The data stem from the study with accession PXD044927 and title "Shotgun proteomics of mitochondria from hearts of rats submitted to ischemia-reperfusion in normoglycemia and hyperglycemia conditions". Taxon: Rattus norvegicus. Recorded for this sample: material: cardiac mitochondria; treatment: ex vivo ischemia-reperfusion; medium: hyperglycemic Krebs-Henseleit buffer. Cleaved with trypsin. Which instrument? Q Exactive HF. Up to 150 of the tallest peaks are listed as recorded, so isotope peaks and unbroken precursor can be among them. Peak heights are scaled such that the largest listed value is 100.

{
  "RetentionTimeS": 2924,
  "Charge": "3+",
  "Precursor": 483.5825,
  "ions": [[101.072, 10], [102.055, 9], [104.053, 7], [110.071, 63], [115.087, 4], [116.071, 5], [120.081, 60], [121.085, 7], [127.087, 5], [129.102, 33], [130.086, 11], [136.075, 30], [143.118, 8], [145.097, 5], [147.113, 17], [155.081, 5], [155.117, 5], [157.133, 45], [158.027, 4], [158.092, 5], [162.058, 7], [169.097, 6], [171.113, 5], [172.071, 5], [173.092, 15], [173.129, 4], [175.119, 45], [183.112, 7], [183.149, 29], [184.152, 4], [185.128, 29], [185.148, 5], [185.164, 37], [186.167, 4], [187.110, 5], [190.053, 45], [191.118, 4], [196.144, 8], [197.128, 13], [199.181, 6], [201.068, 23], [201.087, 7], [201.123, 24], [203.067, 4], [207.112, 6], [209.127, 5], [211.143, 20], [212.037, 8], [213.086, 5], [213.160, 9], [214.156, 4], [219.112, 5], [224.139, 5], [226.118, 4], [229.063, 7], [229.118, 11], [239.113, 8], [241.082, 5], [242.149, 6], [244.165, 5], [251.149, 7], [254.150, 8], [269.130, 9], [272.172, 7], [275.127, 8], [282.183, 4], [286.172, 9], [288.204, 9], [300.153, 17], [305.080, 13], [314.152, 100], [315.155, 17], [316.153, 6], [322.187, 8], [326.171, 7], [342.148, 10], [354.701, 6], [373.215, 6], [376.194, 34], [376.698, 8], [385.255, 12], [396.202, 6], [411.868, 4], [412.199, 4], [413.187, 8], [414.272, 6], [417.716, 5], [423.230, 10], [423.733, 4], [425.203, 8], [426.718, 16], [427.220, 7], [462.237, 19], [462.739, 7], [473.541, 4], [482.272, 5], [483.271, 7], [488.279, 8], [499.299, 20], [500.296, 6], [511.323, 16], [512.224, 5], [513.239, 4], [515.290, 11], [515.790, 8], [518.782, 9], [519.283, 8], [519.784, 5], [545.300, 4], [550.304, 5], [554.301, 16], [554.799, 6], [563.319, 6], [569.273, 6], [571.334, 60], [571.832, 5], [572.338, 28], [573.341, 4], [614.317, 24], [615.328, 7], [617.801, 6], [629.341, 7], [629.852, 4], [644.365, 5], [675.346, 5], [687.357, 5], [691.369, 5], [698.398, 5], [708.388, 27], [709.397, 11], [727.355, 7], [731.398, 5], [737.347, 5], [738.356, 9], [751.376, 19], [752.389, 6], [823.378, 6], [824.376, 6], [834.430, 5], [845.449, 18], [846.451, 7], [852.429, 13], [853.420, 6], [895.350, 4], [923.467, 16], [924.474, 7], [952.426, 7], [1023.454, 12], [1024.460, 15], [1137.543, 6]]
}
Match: C(+125.05)LALATHDNPLR
Conf.: near certain, 99%
Alternatives: none
PTMs: N-ethylmaleimide on C1
Chemical formula: C62H101N19O19S
Mass error: +1.0 ppm
Share of listed intensity explained: 31%
Bonds covered: 10 of 11
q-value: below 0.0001
Fragment ions: 110.071 -> H immonium, 158.092 -> y1-NH3, 175.119 -> y1, 201.068 -> a1, 288.204 -> y2, 314.152 -> a2, 315.155 -> a2 M+1, 342.148 -> b2, 376.194 -> y6++, 376.698 -> y6++ M+1, 385.255 -> y3, 413.187 -> b3, 417.716 -> y7-H2O++, 426.718 -> y7++, 427.220 -> y7++ M+1, 462.237 -> y8++, 462.739 -> y8++ M+1, 499.299 -> y4, 518.782 -> y9++, 519.283 -> y9++ M+1, 519.784 -> y9++ M+2, 545.300 -> y10-H2O++, 554.301 -> y10++, 554.799 -> y10++ M+1, 614.317 -> y5, 751.376 -> y6, 834.430 -> y7-H2O, 852.429 -> y7, 923.467 -> y8, 924.474 -> y8 M+1